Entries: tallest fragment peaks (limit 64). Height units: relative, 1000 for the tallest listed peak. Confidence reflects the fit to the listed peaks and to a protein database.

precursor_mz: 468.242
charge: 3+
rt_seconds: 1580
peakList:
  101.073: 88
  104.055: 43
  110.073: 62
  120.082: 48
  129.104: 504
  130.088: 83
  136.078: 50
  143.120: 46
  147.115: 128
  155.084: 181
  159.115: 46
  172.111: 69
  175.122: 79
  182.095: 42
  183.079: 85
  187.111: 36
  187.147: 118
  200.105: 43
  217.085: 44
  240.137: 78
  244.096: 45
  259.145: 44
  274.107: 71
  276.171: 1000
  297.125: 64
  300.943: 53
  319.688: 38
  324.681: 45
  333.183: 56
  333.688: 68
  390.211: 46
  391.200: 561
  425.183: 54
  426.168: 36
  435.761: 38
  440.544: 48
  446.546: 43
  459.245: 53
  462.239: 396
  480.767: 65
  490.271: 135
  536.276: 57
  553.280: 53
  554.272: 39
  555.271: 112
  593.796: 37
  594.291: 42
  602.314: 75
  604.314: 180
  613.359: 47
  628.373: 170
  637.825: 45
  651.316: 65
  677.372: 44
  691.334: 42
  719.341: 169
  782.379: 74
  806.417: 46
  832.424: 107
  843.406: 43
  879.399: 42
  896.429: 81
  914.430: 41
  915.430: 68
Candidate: QANEKLDNVDTR
Confidence in the match: 0.99
Mods: none | Intensity explained: 61% | Bond coverage: 10 of 11 | Source protein: ORF6C domain-containing protein (CKN69_00810, A0A5F0N656) | Location: 122-133 | Organism: Carnobacterium divergens
Assignments: 276.171 y_2 | 391.200 y_3 | 462.239 precursor-H2O^3 | 604.314 y_5 | 719.341 y_6 | 490.271 y_4 | 555.271 b_10-H2O^2 | 832.424 y_7 | 101.073 a_1 | 183.079 b_2-NH3 | 896.429 b_8-NH3 | 175.122 y_1 | 602.314 y_10^2 | 782.379 b_7-NH3 | 172.111 a_2 | 333.688 b_6-H2O^2 | 480.767 y_8^2 | 297.125 b_3-NH3 | 536.276 y_9-H2O^2 | 425.183 b_4-H2O | 553.280 b_5-H2O | 637.825 y_11^2 | 244.096 int. NE | 259.145 y_2-NH3 | 217.085 int. DT | 200.105 b_2 | 182.095 b_2-H2O | 554.272 b_5-NH3 | 593.796 y_10-NH3^2 | 426.168 b_4-NH3

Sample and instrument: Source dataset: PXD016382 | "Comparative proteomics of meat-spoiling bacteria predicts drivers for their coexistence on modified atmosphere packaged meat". Experimental condition: material: bacterial cells; medium: meat simulation medium; time: exponential growth phase. Protease used: trypsin. Instrument: Q Exactive HF-X, HCD.